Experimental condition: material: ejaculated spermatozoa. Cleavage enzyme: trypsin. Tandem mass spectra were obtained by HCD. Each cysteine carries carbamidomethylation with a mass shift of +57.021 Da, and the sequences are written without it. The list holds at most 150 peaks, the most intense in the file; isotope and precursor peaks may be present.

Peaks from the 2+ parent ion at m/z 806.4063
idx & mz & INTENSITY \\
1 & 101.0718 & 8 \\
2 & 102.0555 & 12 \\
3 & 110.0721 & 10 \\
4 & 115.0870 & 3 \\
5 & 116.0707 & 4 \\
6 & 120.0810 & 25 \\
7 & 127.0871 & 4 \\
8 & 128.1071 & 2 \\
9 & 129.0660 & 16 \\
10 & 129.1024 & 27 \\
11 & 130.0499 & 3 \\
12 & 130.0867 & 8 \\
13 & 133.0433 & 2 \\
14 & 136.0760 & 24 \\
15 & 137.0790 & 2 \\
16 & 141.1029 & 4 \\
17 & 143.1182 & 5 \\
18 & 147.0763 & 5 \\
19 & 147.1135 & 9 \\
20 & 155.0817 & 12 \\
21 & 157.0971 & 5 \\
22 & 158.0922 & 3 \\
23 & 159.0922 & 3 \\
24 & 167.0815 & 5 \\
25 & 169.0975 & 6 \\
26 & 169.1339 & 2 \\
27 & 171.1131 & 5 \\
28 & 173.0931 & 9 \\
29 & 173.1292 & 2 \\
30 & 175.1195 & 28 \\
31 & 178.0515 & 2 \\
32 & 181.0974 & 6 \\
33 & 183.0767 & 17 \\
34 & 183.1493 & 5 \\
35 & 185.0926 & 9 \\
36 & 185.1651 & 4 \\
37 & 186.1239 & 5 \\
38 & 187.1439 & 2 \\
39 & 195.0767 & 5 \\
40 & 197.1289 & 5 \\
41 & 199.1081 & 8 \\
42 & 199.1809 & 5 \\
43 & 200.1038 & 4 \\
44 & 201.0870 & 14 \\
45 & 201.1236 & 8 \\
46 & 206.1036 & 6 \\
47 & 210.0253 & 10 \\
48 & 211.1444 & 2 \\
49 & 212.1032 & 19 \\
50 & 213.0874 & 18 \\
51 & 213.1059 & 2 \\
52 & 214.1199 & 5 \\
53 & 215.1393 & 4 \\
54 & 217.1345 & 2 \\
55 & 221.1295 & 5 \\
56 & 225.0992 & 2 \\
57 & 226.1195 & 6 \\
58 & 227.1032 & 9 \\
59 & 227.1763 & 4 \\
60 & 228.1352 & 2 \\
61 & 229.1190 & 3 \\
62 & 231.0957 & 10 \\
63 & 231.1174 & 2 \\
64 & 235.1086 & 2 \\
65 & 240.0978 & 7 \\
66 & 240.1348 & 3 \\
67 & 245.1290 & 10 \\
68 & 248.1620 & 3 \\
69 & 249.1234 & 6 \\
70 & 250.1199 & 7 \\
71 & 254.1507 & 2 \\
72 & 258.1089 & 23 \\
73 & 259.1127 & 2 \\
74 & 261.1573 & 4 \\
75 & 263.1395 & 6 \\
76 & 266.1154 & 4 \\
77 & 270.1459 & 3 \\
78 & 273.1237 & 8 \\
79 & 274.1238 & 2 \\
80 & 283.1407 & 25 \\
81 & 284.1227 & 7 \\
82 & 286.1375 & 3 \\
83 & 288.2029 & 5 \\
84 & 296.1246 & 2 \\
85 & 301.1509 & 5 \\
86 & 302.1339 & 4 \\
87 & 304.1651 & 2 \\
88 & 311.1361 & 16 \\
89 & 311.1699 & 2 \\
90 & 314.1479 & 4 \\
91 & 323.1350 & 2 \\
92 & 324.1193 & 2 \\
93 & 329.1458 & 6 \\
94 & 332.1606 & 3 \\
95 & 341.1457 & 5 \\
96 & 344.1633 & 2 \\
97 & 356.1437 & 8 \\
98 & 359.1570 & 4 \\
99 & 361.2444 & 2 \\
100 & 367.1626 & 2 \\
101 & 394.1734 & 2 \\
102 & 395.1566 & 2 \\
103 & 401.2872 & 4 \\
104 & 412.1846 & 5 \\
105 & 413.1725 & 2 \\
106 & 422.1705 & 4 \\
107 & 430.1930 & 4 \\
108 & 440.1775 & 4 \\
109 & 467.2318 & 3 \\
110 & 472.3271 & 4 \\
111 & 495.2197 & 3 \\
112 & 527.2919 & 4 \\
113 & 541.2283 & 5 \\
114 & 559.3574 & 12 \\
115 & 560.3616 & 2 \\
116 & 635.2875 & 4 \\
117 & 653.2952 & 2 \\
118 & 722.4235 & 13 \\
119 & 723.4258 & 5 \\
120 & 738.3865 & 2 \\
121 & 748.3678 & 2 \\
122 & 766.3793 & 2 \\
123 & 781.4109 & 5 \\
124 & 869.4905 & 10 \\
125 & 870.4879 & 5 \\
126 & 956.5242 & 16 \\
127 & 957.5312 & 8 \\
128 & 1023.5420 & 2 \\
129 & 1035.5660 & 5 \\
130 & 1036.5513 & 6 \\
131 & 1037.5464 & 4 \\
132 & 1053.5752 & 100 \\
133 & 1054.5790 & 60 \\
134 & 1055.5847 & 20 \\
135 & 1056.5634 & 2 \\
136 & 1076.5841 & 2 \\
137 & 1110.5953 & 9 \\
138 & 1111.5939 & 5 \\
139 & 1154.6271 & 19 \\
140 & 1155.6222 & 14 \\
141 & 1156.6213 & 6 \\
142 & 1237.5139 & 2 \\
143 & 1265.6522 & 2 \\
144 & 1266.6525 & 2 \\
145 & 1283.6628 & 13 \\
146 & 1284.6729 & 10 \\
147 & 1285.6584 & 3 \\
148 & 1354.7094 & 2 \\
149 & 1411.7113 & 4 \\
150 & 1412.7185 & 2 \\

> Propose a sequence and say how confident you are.
EAGAETPSFYSALLR (99%)

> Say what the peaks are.
101.0718 int(AG-CO); 102.0555 a1+; 120.0810 imm(F); 129.0660 int(AG); 136.0760 imm(Y); 137.0790 imm(Y) iso1; 157.0971 int(PS-CO); 158.0922 y1-NH3+; 167.0815 int(PS-H2O); 171.1131 int(TP-CO); 173.0931 a2+; 175.1195 y1+; 181.0974 int(TP-H2O); 183.0767 b2-H2O+; 185.0926 int(PS); 199.1081 int(TP); 199.1809 int(LL-CO); 200.1038 int(AGA); 201.0870 b2+; 227.1763 int(LL); 235.1086 int(SF); 240.0978 b3-H2O+; 258.1089 b3+; 259.1127 b3+ iso1; 284.1227 int(AET-H2O); 288.2029 y2+; 301.1509 a4+; 302.1339 int(AET); 311.1361 b4-H2O+; 314.1479 int(PSF-H2O); 329.1458 b4+; 332.1606 int(PSF); 359.1570 int(GAET); 401.2872 y3+; 440.1775 b5-H2O+; 472.3271 y4+; 527.2919 y9++; 541.2283 b6-H2O+; 559.3574 y5+; 560.3616 y5+ iso1; 653.2952 int(PSFYSA); 722.4235 y6+; 723.4258 y6+ iso1; 869.4905 y7+; 870.4879 y7+ iso1; 956.5242 y8+; 957.5312 y8+ iso1; 1035.5660 y9-H2O+; 1036.5513 y9-NH3+; 1037.5464 y9-NH3+ iso1; 1053.5752 y9+; 1054.5790 y9+ iso1; 1055.5847 y9+ iso2; 1154.6271 y10+; 1155.6222 y10+ iso1; 1156.6213 y10+ iso2; 1265.6522 y11-H2O+; 1266.6525 y11-NH3+; 1283.6628 y11+; 1284.6729 y11+ iso1; 1354.7094 y12+; 1411.7113 y13+; 1412.7185 y13+ iso1

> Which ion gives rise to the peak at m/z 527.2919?
That's y9++ at m/z 527.2919, in other words the last 9 residues (PSFYSALLR), charge 2+.

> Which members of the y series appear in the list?
y1, y2, y3, y4, y5, y6, y7, y8, y9, y10, y11, y12 and y13.

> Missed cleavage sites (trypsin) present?
The peptide contains none.

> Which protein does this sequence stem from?
EF-hand calcium-binding domain-containing protein 6 (EFCAB6, Q5THR3), residues 1413 to 1427.